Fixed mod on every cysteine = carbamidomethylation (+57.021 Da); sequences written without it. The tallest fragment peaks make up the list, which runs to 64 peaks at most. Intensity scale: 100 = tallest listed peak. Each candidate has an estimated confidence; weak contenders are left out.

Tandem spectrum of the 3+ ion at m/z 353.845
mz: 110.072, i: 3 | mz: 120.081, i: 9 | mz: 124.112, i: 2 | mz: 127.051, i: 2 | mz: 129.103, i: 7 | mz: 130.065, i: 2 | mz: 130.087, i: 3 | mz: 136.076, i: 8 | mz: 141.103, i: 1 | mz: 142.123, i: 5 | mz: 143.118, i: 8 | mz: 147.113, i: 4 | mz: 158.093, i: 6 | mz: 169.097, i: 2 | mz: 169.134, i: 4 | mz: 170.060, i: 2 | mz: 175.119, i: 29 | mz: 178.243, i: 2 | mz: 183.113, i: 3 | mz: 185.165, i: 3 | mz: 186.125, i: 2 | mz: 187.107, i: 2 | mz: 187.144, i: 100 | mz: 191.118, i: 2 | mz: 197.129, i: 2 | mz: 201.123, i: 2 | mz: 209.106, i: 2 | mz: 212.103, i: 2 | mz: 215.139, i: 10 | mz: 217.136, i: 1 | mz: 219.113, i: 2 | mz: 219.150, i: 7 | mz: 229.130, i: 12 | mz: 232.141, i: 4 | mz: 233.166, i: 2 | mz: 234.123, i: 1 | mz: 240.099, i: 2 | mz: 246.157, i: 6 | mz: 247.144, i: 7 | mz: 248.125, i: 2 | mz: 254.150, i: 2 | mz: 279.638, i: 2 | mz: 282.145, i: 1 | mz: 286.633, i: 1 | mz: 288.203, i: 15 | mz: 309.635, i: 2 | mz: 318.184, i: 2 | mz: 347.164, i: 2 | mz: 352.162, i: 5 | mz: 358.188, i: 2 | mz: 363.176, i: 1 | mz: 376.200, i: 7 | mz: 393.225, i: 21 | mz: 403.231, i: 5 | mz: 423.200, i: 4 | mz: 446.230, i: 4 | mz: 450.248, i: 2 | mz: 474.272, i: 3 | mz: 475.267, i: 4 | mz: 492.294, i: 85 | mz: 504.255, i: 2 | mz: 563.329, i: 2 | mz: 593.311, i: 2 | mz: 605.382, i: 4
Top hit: DVHAYADLR
Confidence: firm, 99%
PTMs: none
Formula: C46H70N14O15
Bond coverage: 6 of 8
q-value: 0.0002
Taxon: Moorella thermoacetica
Observed mass: 1058.513 Da
Labelled peaks:
mz,ion
175.119,y1
288.203,y2
136.076,imm Y
158.093,y1-NH3
352.162,b3
403.231,y3
423.200,b4
474.272,y4
110.072,imm H
187.107,a2
212.103,b4(2+)

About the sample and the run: Species sampled: Moorella thermoacetica ATCC 39073. Sample details: strain: ATCC 39073. The protein sample was treated with trypsin for digestion. MS/MS on Orbitrap Fusion Lumos, fragmentation by HCD.